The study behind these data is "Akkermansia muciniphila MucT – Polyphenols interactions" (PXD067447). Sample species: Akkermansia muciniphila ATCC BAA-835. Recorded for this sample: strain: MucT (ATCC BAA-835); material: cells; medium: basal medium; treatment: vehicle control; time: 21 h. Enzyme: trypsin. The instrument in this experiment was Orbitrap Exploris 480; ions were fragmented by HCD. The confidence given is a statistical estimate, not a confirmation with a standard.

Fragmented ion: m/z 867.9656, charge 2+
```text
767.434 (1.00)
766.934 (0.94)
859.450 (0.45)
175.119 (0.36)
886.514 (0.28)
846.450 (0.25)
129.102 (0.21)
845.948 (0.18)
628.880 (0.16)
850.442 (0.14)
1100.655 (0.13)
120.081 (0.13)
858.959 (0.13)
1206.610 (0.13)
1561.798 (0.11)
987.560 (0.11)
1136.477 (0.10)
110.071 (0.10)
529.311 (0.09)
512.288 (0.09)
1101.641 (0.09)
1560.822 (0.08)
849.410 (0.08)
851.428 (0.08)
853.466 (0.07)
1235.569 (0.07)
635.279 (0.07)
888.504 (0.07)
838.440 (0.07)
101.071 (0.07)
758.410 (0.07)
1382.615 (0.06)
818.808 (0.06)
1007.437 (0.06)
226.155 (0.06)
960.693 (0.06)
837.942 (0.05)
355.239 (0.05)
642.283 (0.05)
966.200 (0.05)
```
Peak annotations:
| m/z | ion |
|---|---|
| 175.119 | y1 |
| 529.311 | y4 |
| 886.514 | y7 |
| 987.560 | y8 |
| 1100.655 | y9 |
| 628.880 | y10^2+ |
| 766.934 | y12^2+ |
| 635.279 | b5 |
| 849.410 | b7 |
| 1206.610 | b10 |
| 1560.822 | b13 |
| 512.288 | y4-NH3 |
| 758.410 | y12-NH3^2+ |
| 858.959 | p-H2O^2+ |
| 859.450 | p-NH3^2+ |
| 226.155 | internal-PK |
| 120.081 | imm F |
| 767.434 | y12^2+ iso1 |
Proposed sequence: SDFERLTPLFPKER [almost certain]
Modifications: none; Formula: C79H123N21O23; Monoisotopic mass: 1733.9101 Da; Intensity explained: 68%; Bonds covered: 7 of 13; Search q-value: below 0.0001; Protein: Transcription termination factor Rho (rho, B2UR37); Species: Akkermansia muciniphila; Precursor neutral mass: 1733.917 Da